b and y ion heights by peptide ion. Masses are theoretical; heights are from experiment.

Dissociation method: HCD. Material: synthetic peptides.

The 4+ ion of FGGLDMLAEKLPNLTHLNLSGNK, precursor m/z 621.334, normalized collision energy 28
147.113/2 = y1
205.097/18 = b2
261.156/1 = y2
262.119/10 = b3
318.177/1 = y3
375.203/2 = b4
405.209/1 = y4
436.574/2 = y12+++
441.743/4 = y8++
474.268/1 = y13+++
490.230/2 = b5
492.267/4 = y9++
516.967/2 = y14+++
518.293/1 = y5
531.768/1 = b10++
548.809/1 = y10++
579.971/1 = b16+++
583.660/4 = y16+++
605.831/1 = y11++
632.336/4 = y6
654.357/21 = y12++
665.035/10 = y18+++
693.858/1 = b13++
703.377/28 = y19+++
710.899/7 = y13++
734.354/2 = b7
741.072/8 = y20+++
745.420/4 = y7
760.079/50 = y21+++
774.946/3 = y14++
779.086/87 = y22+++
779.407/100 = b22+++
805.391/1 = b8
839.468/4 = y15++
869.453/1 = b16++
874.986/8 = y16++
882.479/3 = y8
931.528/4 = y17++
934.434/1 = b9
983.527/2 = y9
997.049/1 = y18++
1054.562/2 = y19++
1096.611/1 = y10
1175.613/1 = b11
1307.707/1 = y12

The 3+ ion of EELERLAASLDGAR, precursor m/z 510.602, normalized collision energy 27
175.119/3 = y1
209.606/3 = y4++
246.156/1 = y2
259.092/8 = b2
266.148/9 = y5++
303.178/22 = y3
309.664/3 = y6++
345.182/2 = y7++
385.706/1 = b6++
418.204/100 = y4
456.743/1 = b8++
515.294/10 = y10++
531.289/28 = y5
579.815/17 = y11++
618.321/35 = y6
636.357/49 = y12++
657.320/3 = b5
678.344/3 = b13++
689.358/28 = y7
700.878/7 = y13++
760.395/7 = y8
770.404/2 = b6
841.441/2 = b7
912.479/3 = b8
999.511/2 = b9

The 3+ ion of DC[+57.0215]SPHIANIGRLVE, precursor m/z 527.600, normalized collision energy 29
148.060/28 = y1
247.129/4 = y2
276.065/46 = b2
299.108/8 = b5++
343.713/6 = y6++
355.650/9 = b6++
360.213/1 = y3
363.097/4 = b3
391.169/7 = b7++
400.735/1 = y7++
448.190/6 = b8++
504.732/1 = b9++
516.314/3 = y4
561.325/100 = y10++
573.336/82 = y5
597.209/20 = b5
609.851/46 = y11++
611.293/5 = b11++
653.367/81 = y12++
667.835/10 = b12++
686.420/19 = y6
710.293/4 = b6
717.370/8 = b13++
733.383/10 = y13++
781.330/6 = b7
800.462/25 = y7
871.500/36 = y8
895.373/15 = b8
984.584/12 = y9
1121.643/2 = y10

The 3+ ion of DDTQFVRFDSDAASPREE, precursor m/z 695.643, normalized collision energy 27
148.060/79 = y1
231.061/33 = b2
265.632/15 = y4++
332.109/25 = b3
460.167/15 = b4
530.257/88 = y4
607.236/15 = b5
617.289/100 = y5
688.326/88 = y6
690.313/82 = y12++
739.847/48 = y13++
759.363/44 = y7
813.381/68 = y14++
874.390/15 = y8
927.935/11 = y16++

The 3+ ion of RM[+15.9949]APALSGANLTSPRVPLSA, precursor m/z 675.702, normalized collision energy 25
177.087/55 = y2
236.620/1 = b4++
272.139/1 = b5++
290.171/1 = y3
304.144/1 = b2
328.681/8 = b6++
370.227/7 = y7++
372.197/9 = b7++
375.181/7 = b3
387.224/32 = y4
400.708/20 = b8++
413.743/3 = y8++
436.226/37 = b9++
464.267/5 = y9++
472.234/1 = b4
486.292/3 = y5
493.248/48 = b10++
520.809/2 = y10++
543.271/18 = b5
549.790/100 = b11++
600.314/24 = b12++
641.859/1 = y13++
642.393/2 = y6
643.830/3 = b13++
656.355/26 = b6
685.375/1 = y14++
739.446/44 = y7
743.387/13 = b7
770.407/5 = b15++
800.408/12 = b8
819.941/28 = b16++
826.478/40 = y8
868.467/1 = b17++
871.445/16 = b9
925.009/30 = b18++
927.526/66 = y9
968.525/3 = b19++
985.488/20 = b10
1040.610/8 = y10
1098.572/4 = b11
1154.653/7 = y11
1199.620/1 = b12
1225.690/1 = y12
1282.711/1 = y13
1286.652/1 = b13
1369.743/1 = y14

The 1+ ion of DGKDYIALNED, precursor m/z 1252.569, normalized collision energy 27
416.178/33 = b4
579.241/33 = b5
692.325/100 = b6
763.362/81 = b7
876.446/71 = b8
990.489/27 = b9
1119.532/36 = b10
1137.542/23 = y10

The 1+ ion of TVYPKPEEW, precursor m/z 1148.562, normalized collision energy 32
201.123/13 = b2
334.140/6 = y2
364.187/7 = b3
560.235/100 = y4
688.330/16 = y5
785.383/95 = y6
948.446/40 = y7

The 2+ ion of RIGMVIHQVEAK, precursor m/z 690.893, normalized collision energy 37
147.113/28 = y1
218.150/22 = y2
347.193/9 = y3
404.237/38 = b7++
446.261/10 = y4
468.266/100 = b8++
517.800/22 = b9++
557.323/22 = b5
574.320/8 = y5
582.321/17 = b10++
670.407/49 = b6
807.466/51 = b7
935.524/11 = b8
1163.635/12 = b10